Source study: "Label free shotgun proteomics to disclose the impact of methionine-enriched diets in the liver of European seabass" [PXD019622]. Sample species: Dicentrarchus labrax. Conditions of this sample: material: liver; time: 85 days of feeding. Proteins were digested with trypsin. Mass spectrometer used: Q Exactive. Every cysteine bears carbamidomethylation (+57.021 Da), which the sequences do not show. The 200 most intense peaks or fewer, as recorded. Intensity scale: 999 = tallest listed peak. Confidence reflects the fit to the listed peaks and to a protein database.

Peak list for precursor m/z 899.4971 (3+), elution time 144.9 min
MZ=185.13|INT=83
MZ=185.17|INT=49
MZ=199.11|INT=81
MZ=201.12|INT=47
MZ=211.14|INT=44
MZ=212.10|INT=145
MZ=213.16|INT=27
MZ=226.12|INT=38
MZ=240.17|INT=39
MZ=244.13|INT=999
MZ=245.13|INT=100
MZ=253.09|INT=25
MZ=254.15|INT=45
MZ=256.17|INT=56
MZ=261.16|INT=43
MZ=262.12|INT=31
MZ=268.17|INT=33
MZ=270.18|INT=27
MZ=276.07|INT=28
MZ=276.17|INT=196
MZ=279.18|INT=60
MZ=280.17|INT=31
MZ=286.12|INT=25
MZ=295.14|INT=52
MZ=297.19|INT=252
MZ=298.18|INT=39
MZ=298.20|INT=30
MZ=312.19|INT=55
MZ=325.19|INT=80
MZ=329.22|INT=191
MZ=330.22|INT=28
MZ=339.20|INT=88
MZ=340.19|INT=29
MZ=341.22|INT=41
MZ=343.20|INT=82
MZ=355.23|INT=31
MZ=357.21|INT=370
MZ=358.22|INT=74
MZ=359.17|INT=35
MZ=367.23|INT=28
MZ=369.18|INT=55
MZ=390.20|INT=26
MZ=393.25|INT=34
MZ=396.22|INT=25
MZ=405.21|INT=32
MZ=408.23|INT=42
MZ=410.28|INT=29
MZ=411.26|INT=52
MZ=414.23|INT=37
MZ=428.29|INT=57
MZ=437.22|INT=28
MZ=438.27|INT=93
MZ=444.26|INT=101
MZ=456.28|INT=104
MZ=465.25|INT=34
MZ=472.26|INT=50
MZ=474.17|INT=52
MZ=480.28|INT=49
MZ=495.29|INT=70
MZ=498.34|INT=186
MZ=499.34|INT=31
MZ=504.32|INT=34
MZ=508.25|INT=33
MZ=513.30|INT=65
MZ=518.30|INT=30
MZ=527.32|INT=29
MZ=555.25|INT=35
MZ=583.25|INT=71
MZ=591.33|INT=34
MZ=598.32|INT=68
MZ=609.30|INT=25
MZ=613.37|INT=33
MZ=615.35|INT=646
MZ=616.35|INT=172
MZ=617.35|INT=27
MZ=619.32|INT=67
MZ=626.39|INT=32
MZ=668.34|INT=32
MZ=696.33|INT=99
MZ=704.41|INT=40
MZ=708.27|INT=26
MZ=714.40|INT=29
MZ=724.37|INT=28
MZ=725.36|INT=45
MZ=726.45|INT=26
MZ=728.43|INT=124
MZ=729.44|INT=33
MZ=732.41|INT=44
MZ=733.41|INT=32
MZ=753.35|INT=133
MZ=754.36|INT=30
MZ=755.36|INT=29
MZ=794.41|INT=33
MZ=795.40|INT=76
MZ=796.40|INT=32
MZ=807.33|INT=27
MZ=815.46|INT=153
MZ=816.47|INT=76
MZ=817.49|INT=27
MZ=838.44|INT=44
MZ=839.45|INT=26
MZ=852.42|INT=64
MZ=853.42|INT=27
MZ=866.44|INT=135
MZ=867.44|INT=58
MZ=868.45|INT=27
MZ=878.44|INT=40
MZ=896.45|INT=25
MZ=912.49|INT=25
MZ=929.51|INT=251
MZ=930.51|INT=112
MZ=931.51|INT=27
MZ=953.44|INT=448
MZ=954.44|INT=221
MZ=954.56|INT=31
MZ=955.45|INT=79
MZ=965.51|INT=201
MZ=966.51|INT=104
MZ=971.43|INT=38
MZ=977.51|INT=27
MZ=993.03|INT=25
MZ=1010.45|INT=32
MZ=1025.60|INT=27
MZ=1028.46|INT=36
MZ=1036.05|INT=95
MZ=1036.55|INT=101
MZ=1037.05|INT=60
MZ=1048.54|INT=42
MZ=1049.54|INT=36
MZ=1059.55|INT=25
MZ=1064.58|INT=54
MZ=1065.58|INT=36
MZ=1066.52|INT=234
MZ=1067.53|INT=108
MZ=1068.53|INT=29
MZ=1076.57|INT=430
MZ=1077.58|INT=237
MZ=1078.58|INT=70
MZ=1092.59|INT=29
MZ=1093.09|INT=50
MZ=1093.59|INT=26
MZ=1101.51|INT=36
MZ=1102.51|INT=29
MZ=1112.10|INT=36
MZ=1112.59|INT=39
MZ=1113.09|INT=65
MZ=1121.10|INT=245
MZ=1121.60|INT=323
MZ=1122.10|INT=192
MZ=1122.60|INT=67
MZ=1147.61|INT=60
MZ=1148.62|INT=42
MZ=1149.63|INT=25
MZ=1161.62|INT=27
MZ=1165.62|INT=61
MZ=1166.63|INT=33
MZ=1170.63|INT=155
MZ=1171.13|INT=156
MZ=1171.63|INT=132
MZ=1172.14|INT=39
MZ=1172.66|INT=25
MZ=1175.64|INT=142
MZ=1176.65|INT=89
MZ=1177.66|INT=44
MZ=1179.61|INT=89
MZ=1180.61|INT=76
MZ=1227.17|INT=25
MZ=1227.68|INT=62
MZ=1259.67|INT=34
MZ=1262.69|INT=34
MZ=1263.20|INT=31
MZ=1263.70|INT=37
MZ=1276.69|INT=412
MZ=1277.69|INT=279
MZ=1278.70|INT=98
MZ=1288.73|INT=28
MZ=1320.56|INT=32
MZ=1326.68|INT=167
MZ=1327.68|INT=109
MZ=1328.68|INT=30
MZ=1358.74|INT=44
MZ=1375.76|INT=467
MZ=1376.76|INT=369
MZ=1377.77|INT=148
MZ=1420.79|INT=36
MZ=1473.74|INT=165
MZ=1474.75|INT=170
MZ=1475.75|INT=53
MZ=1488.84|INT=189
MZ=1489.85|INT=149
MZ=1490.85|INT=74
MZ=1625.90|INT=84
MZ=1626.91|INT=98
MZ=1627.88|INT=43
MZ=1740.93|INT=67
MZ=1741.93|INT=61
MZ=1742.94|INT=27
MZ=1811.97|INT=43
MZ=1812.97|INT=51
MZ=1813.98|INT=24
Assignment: TAALVGISTAADHIVTVFNSLPLETR [90%]
Modifications: none
Precursor mass error: +5.6 ppm
Neutral mass: 2695.469 Da
Residues the ladder does not order: T1-A2, S8-A10, T25-R26
Peak annotations: 276.17: y(2); 405.21: y(3); 518.30: y(4); 615.35: y(5); 728.43: y(6); 815.46: y(7); 929.51: y(8); 1076.57: y(9); 1175.64: y(10); 1276.69: y(11); 1375.76: y(12); 1488.84: y(13); 1625.90: y(14); 1740.93: y(15); 1811.97: y(16); 1036.05: y(19)++; 1092.59: y(20)++; 1121.10: y(21)++; 1170.63: y(22)++; 1227.17: y(23)++; 1262.69: y(24)++; 244.13: b(3); 357.21: b(4); 456.28: b(5); 513.30: b(6); 626.39: b(7); 1420.79: b(15); 598.32: y(5)-NH3; 912.49: y(8)-NH3; 1059.55: y(9)-NH3; 1259.67: y(11)-NH3; 1358.74: y(12)-NH3; 1112.10: y(21)-H2O++; 1161.62: y(22)-H2O++; 226.12: b(3)-H2O; 339.20: b(4)-H2O; 438.27: b(5)-H2O; 495.29: b(6)-H2O; 329.22: a(4); 428.29: a(5); 185.13: internal AL; 185.17: internal LV-CO; 201.12: internal IS; 211.14: internal LP; 213.16: internal LV; 253.09: internal DH; 256.17: internal AAL; 262.12: internal FN; 270.18: internal LVG; 280.17: internal SLP-H2O; 298.18: internal SLP; 340.19: internal PLE; 341.22: internal ALVG; 355.23: internal AALV; 411.26: internal SLPL; 437.22: internal ADHI; 465.25: internal DHIV; 245.13: b(3) isotope; 330.22: a(4) isotope; 358.22: b(4) isotope; 616.35: y(5) isotope; 617.35: y(5) 2nd isotope; 729.44: y(6) isotope; 816.47: y(7) isotope; 930.51: y(8) isotope; 931.51: y(8) 2nd isotope; 1036.55: y(19)++ isotope; 1037.05: y(19)++ 2nd isotope; 1077.58: y(9) isotope; 1078.58: y(9) 2nd isotope; 1093.09: y(20)++ isotope; 1093.59: y(20)++ 2nd isotope; 1112.59: y(21)-H2O++ isotope; 1113.09: y(21)-H2O++ 2nd isotope; 1121.60: y(21)++ isotope; 1122.10: y(21)++ 2nd isotope; 1122.60: y(21)++ 3rd isotope; 1171.13: y(22)++ isotope; 1171.63: y(22)++ 2nd isotope; 1172.14: y(22)++ 3rd isotope; 1176.65: y(10) isotope; 1177.66: y(10) 2nd isotope; 1227.68: y(23)++ isotope; 1263.20: y(24)++ isotope; 1263.70: y(24)++ 2nd isotope; 1277.69: y(11) isotope; 1278.70: y(11) 2nd isotope; 1376.76: y(12) isotope; 1377.77: y(12) 2nd isotope; 1489.85: y(13) isotope; 1490.85: y(13) 2nd isotope; 1626.91: y(14) isotope; 1741.93: y(15) isotope; 1742.94: y(15) 2nd isotope; 1812.97: y(16) isotope; 1813.98: y(16) 2nd isotope